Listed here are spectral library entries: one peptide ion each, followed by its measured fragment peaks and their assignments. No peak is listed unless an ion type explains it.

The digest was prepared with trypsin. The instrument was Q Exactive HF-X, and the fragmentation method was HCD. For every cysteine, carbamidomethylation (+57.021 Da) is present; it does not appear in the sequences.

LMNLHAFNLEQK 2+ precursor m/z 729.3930
101.073,27 = Imm-Q; 102.057,92 = Imm-E; 110.073,78 = Imm-H;
129.104,100 = y1-H2O; 130.088,30 = y1-NH3; 147.115,66 = y1;
217.140,45 = a2; 245.135,39 = b2; 257.164,34 = y2-H2O;
258.147,45 = y2-NH3; 275.175,38 = y2; 359.179,71 = b3;
493.763,29 = y8++; 607.328,36 = y10++; 778.420,37 = y6;
849.460,71 = y7; 986.519,75 = y8; 1183.609,34 = b10
Match probability: 0.99

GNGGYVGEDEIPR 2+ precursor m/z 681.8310
136.078,36 = Imm-Y; 172.074,9 = b2; 175.122,11 = y1;
268.107,5 = b4-H2O; 269.092,19 = b4-NH3; 272.176,30 = y2;
278.117,9 = GGY internal; 385.260,8 = y3; 432.158,19 = b5-NH3;
531.226,8 = b6-NH3; 629.334,13 = y5; 758.379,10 = y6;
815.400,100 = y7; 914.471,50 = y8; 1077.539,9 = y9;
1134.553,17 = y10; 1191.587,8 = y11
Match probability: 0.98